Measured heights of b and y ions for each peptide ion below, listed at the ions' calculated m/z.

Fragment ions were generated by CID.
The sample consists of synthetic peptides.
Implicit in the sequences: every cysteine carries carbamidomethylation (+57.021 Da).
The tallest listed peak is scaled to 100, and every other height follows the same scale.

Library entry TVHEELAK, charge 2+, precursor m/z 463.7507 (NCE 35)
	147.113 = 2 "y1"
	201.123 = 5 "b2"
	218.150 = 1 "y2"
	234.116 = 1 "b4^2+"
	295.163 = 1 "y5^2+"
	331.234 = 2 "y3"
	338.182 = 4 "b3"
	355.179 = 1 "b6^2+"
	363.693 = 100 "y6^2+"
	413.227 = 5 "y7^2+"
	460.277 = 1 "y4"
	467.225 = 1 "b4"
	589.319 = 9 "y5"
	596.267 = 2 "b5"
	709.352 = 2 "b6"
	726.378 = 27 "y6"
	780.389 = 4 "b7"
	825.446 = 1 "y7"

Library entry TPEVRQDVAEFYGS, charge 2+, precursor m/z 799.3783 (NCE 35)
	326.135 = 14 "y3"
	328.150 = 2 "b3"
	413.706 = 1 "b7^2+"
	427.219 = 3 "b4"
	463.241 = 1 "b8^2+"
	473.203 = 18 "y4"
	498.759 = 4 "b9^2+"
	563.280 = 22 "b10^2+"
	583.320 = 8 "b5"
	586.273 = 13 "y10^2+"
	602.246 = 10 "y5"
	635.807 = 2 "y11^2+"
	636.815 = 80 "b11^2+"
	673.283 = 24 "y6"
	700.328 = 9 "y12^2+"
	711.378 = 9 "b6"
	718.346 = 100 "b12^2+"
	746.857 = 40 "b13^2+"
	772.351 = 12 "y7"
	826.405 = 14 "b7"
	887.378 = 2 "y8"
	925.474 = 51 "b8"
	996.511 = 41 "b9"
	1015.437 = 3 "y9"
	1125.553 = 77 "b10"
	1171.538 = 9 "y10"
	1270.606 = 5 "y11"
	1272.622 = 63 "b11"
	1399.649 = 2 "y12"
	1435.685 = 3 "b12"

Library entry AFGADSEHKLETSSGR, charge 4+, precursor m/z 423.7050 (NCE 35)
	160.090 = 1 "y3^2+"
	175.119 = 1 "y1"
	203.606 = 1 "y4^2+"
	219.113 = 5 "b2"
	232.140 = 1 "y2"
	254.130 = 1 "y5^2+"
	276.134 = 1 "b3"
	293.163 = 1 "y8^3+"
	318.651 = 1 "y6^2+"
	319.172 = 1 "y3"
	338.849 = 1 "y9^3+"
	347.171 = 1 "b4"
	352.842 = 1 "b10^3+"
	375.193 = 1 "y7^2+"
	395.856 = 1 "b11^3+"
	406.204 = 2 "y4"
	408.170 = 1 "b8^2+"
	410.874 = 2 "y11^3+"
	429.539 = 1 "b12^3+"
	439.241 = 1 "y8^2+"
	449.216 = 1 "y12^3+"
	458.549 = 1 "b13^3+"
	462.198 = 1 "b5"
	472.895 = 1 "y13^3+"
	487.560 = 1 "b14^3+"
	491.902 = 100 "y14^3+"
	507.252 = 1 "y5"
	507.770 = 1 "y9^2+"
	540.925 = 10 "y15^3+"
	549.230 = 1 "b6"
	572.291 = 1 "y10^2+"
	593.280 = 1 "b11^2+"
	615.807 = 1 "y11^2+"
	636.295 = 1 "y6"
	643.804 = 1 "b12^2+"
	673.321 = 1 "y12^2+"
	678.273 = 1 "b7"
	708.839 = 1 "y13^2+"
	749.379 = 1 "y7"
	877.474 = 1 "y8"

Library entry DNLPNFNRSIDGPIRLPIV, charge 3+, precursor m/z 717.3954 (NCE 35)
	230.077 = 6 "b2"
	231.170 = 1 "y2"
	299.208 = 1 "y5^2+"
	328.223 = 2 "y3"
	343.161 = 5 "b3"
	404.276 = 3 "y7^2+"
	432.787 = 1 "y8^2+"
	440.214 = 1 "b4"
	441.307 = 1 "y4"
	486.238 = 1 "b8^2+"
	490.300 = 1 "y9^2+"
	529.754 = 2 "b9^2+"
	546.842 = 1 "y10^2+"
	554.257 = 1 "b5"
	586.296 = 8 "b10^2+"
	590.358 = 1 "y11^2+"
	597.408 = 4 "y5"
	643.810 = 3 "b11^2+"
	668.409 = 2 "y12^2+"
	672.321 = 5 "b12^2+"
	701.325 = 1 "b6"
	710.492 = 1 "y6"
	720.847 = 1 "b13^2+"
	725.430 = 1 "y13^2+"
	777.389 = 1 "b14^2+"
	798.965 = 2 "y14^2+"
	807.545 = 5 "y7"
	815.368 = 1 "b7"
	855.440 = 5 "b15^2+"
	855.986 = 5 "y15^2+"
	864.567 = 7 "y8"
	904.513 = 100 "y16^2+"
	911.982 = 16 "b16^2+"
	960.508 = 1 "b17^2+"
	961.055 = 7 "y17^2+"
	971.469 = 1 "b8"
	979.594 = 12 "y9"
	1017.050 = 18 "b18^2+"
	1018.076 = 4 "y18^2+"
	1058.501 = 1 "b9"
	1092.678 = 1 "y10"
	1171.585 = 1 "b10"
	1179.710 = 1 "y11"
	1286.612 = 1 "b11"
	1335.811 = 1 "y12"
	1343.634 = 1 "b12"

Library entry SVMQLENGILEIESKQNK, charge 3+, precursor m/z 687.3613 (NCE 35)
	195.111 = 1 "y3^2+"
	259.158 = 1 "y4^2+"
	261.156 = 1 "y2"
	302.674 = 1 "y5^2+"
	318.148 = 3 "b3"
	367.196 = 1 "y6^2+"
	389.214 = 1 "y3"
	423.738 = 1 "y7^2+"
	446.207 = 2 "b4"
	488.259 = 2 "y8^2+"
	517.309 = 1 "y4"
	544.801 = 2 "y9^2+"
	559.291 = 7 "b5"
	601.343 = 1 "y10^2+"
	604.341 = 1 "y5"
	629.854 = 4 "y11^2+"
	733.384 = 1 "y6"
	751.396 = 43 "y13^2+"
	802.376 = 1 "b7"
	807.938 = 45 "y14^2+"
	836.435 = 1 "b15^2+"
	846.468 = 1 "y7"
	871.968 = 48 "y15^2+"
	900.464 = 1 "b16^2+"
	937.488 = 100 "y16^2+"
	957.485 = 1 "b17^2+"
	972.482 = 1 "b9"
	975.511 = 1 "y8"
	987.022 = 1 "y17^2+"
	1085.566 = 1 "b10"
	1088.595 = 1 "y9"
	1201.679 = 1 "y10"
	1214.609 = 1 "b11"
	1258.700 = 1 "y11"
	1327.693 = 1 "b12"
	1372.743 = 1 "y12"
	1456.735 = 1 "b13"

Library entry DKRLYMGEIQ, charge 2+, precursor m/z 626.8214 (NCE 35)
	244.129 = 1 "b2"
	260.160 = 17 "y2"
	389.203 = 1 "y3"
	400.230 = 4 "b3"
	404.213 = 2 "b6^2+"
	432.723 = 2 "b7^2+"
	446.225 = 5 "y4"
	497.245 = 24 "b8^2+"
	505.260 = 1 "y8^2+"
	513.314 = 6 "b4"
	553.787 = 100 "b9^2+"
	569.308 = 46 "y9^2+"
	577.265 = 7 "y5"
	676.378 = 15 "b5"
	740.328 = 3 "y6"
	807.418 = 26 "b6"
	853.412 = 3 "y7"
	864.440 = 7 "b7"
	993.482 = 45 "b8"
	1009.514 = 6 "y8"
	1106.566 = 59 "b9"
	1137.609 = 1 "y9"

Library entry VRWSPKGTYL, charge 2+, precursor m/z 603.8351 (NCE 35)
	256.177 = 12 "b2"
	291.168 = 1 "y5^2+"
	295.165 = 16 "y2"
	377.722 = 4 "b6^2+"
	383.211 = 2 "y7^2+"
	396.213 = 2 "y3"
	406.232 = 3 "b7^2+"
	442.256 = 10 "b3"
	453.234 = 5 "y4"
	456.756 = 16 "b8^2+"
	476.250 = 1 "y8^2+"
	529.288 = 100 "b4"
	538.288 = 47 "b9^2+"
	554.301 = 4 "y9^2+"
	581.329 = 26 "y5"
	626.341 = 2 "b5"
	678.382 = 18 "y6"
	754.436 = 49 "b6"
	765.414 = 2 "y7"
	811.457 = 14 "b7"
	912.505 = 13 "b8"
	951.493 = 10 "y8"
	1075.568 = 1 "b9"
	1107.595 = 1 "y9"

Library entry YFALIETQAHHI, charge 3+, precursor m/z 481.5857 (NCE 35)
	136.078 = 1 "Imm-Y"
	239.132 = 1 "y4^2+"
	269.161 = 1 "y2"
	303.161 = 1 "y5^2+"
	311.139 = 12 "b2"
	353.685 = 2 "y6^2+"
	382.176 = 4 "b3"
	406.220 = 1 "y3"
	418.206 = 3 "y7^2+"
	474.749 = 3 "y8^2+"
	477.257 = 1 "y4"
	495.260 = 1 "b4"
	531.291 = 10 "y9^2+"
	566.809 = 100 "y10^2+"
	605.315 = 1 "y5"
	608.344 = 3 "b5"
	640.343 = 16 "y11^2+"
	656.328 = 3 "b11^2+"
	706.363 = 1 "y6"
	737.387 = 3 "b6"
	835.406 = 1 "y7"
	838.435 = 1 "b7"
	948.490 = 1 "y8"
	966.493 = 1 "b8"

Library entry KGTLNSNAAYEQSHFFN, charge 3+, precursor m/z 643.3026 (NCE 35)
	186.124 = 1 "b2"
	280.129 = 1 "y2"
	282.632 = 1 "y4^2+"
	287.171 = 1 "b3"
	301.169 = 1 "b6^2+"
	326.148 = 1 "y5^2+"
	358.190 = 1 "b7^2+"
	390.177 = 1 "y6^2+"
	393.709 = 2 "b8^2+"
	400.255 = 1 "b4"
	427.198 = 2 "y3"
	429.227 = 3 "b9^2+"
	454.698 = 1 "y7^2+"
	510.759 = 3 "b10^2+"
	514.298 = 1 "b5"
	536.230 = 13 "y8^2+"
	564.257 = 2 "y4"
	571.749 = 2 "y9^2+"
	575.280 = 6 "b11^2+"
	601.330 = 1 "b6"
	607.267 = 2 "y10^2+"
	651.289 = 2 "y5"
	664.289 = 1 "y11^2+"
	682.826 = 3 "b13^2+"
	707.805 = 1 "y12^2+"
	715.373 = 1 "b7"
	751.355 = 10 "b14^2+"
	779.347 = 2 "y6"
	786.410 = 3 "b8"
	821.368 = 1 "y14^2+"
	824.889 = 20 "b15^2+"
	857.448 = 5 "b9"
	898.424 = 100 "b16^2+"
	900.403 = 3 "y16^2+"
	908.390 = 3 "y7"
	1020.511 = 1 "b10"
	1071.453 = 1 "y8"
	1142.490 = 1 "y9"
	1149.553 = 1 "b11"
	1213.527 = 1 "y10"
	1327.570 = 1 "y11"

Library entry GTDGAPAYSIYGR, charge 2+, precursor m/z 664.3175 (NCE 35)
	232.140 = 1 "y2"
	274.103 = 1 "b3"
	331.125 = 1 "b4"
	395.204 = 4 "y3"
	402.162 = 18 "b5"
	415.214 = 1 "y7^2+"
	463.740 = 5 "y8^2+"
	499.215 = 1 "b6"
	499.259 = 1 "y9^2+"
	508.288 = 2 "y4"
	527.769 = 1 "y10^2+"
	570.252 = 2 "b7"
	585.283 = 2 "y11^2+"
	595.320 = 6 "y5"
	733.315 = 3 "b8"
	758.383 = 4 "y6"
	820.347 = 1 "b9"
	829.420 = 2 "y7"
	926.473 = 100 "y8"
	933.431 = 2 "b10"
	997.510 = 2 "y9"
	1054.532 = 2 "y10"
	1096.495 = 2 "b11"
	1153.516 = 1 "b12"
	1169.559 = 1 "y11"

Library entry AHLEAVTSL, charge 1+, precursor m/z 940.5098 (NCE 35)
	320.182 = 1 "y3"
	322.187 = 4 "b3"
	419.250 = 1 "y4"
	451.230 = 12 "b4"
	490.287 = 1 "y5"
	522.267 = 25 "b5"
	619.330 = 1 "y6"
	621.336 = 100 "b6"
	722.383 = 50 "b7"
	732.414 = 4 "y7"
	809.415 = 46 "b8"
	869.473 = 1 "y8"